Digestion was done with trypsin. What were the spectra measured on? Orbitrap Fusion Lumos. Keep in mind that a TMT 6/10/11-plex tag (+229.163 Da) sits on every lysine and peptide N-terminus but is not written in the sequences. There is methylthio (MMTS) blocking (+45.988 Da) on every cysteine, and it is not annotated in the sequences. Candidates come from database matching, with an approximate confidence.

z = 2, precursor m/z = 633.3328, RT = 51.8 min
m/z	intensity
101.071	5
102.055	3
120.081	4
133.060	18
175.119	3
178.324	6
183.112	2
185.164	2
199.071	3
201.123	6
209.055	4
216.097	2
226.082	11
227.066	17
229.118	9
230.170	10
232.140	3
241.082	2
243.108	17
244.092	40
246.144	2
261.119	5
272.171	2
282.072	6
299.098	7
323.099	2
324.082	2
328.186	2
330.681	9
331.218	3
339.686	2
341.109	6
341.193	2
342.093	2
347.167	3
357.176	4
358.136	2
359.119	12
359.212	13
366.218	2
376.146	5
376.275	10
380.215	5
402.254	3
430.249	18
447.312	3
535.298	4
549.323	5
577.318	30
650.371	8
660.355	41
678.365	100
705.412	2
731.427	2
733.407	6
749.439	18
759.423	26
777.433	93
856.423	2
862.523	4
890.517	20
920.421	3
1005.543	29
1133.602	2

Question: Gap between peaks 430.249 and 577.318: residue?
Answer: Gap 147.069: phenylalanine (F), residue mass 147.068.

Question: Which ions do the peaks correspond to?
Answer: 133.060 (y1+ +N) | 261.119 (y2+ +Q) | 376.146 (y3+ +D) | 359.212 (b1+ +E) | 430.249 (b2+ +A) | 577.318 (b3+ +F) | 678.365 (b4+ +T) | 777.433 (b5+ +V) | 890.517 (b6+ +I) | 1005.543 (b7+ +D) | 1133.602 (b8+ +Q) | 243.108 (y2-H2O+) | 244.092 (y2-NH3+) | 358.136 (y3-H2O+) | 359.119 (y3-NH3+) | 660.355 (b4-H2O+) | 759.423 (b5-H2O+) | 331.218 (a1+) | 402.254 (a2+) | 549.323 (a3+) | 650.371 (a4+) | 749.439 (a5+) | 862.523 (a6+) | 183.112 (internal TV-H2O) | 201.123 (internal TV) | 229.118 (internal ID) | 328.186 (internal VID) | 357.176 (internal IDQ) | 101.071 (immonium Q) | 102.055 (immonium E) | 120.081 (immonium F) | 230.170 (whole tag)

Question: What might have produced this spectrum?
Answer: EAFTVIDQN, firm

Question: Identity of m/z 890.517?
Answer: m/z: 890.517 | Ion: b6+ | Description: the first 6 residues (EAFTVI), charge 1+